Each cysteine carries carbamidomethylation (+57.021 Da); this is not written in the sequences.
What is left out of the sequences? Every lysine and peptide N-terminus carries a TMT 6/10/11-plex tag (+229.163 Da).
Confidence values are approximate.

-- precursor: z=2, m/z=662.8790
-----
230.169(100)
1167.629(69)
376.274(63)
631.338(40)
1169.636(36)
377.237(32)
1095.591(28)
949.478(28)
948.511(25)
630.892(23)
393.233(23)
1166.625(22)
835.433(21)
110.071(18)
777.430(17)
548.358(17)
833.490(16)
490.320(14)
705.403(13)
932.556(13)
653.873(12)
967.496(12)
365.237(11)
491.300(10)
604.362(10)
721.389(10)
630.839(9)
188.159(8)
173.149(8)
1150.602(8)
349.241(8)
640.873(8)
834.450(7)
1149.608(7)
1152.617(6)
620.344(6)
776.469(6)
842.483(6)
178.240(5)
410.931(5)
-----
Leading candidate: FLNTEDK (confidence 99%)
Calculated monoisotopic mass: 1323.7440 Da
Error: -0.4 ppm
Matched intensity: 46%
Bond coverage: 6 of 6
Protein match: Spectrin alpha, non-erythrocytic 1 (SPTAN1, A0ABI8AFI9)
Protein positions: 1467-1473
Protein's organism: Felis catus
Precursor neutral mass: 1323.743 Da
Peaks accounted for: 230.169 intact tag; 376.274 y(1); 377.237 b(1); 949.478 b(6); 948.511 y(6); 835.433 y(5); 490.320 b(2); 705.403 b(4); 653.873 prec-18^2+; 491.300 y(2); 604.362 b(3); 721.389 y(4); 349.241 a(1); 834.450 b(5); 620.344 y(3)

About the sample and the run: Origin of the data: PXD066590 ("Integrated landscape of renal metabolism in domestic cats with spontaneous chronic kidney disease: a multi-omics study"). The sample was taken from Felis catus. Experimental condition: material: kidney cortex. Protease used: trypsin. Instrument = Orbitrap Fusion Lumos.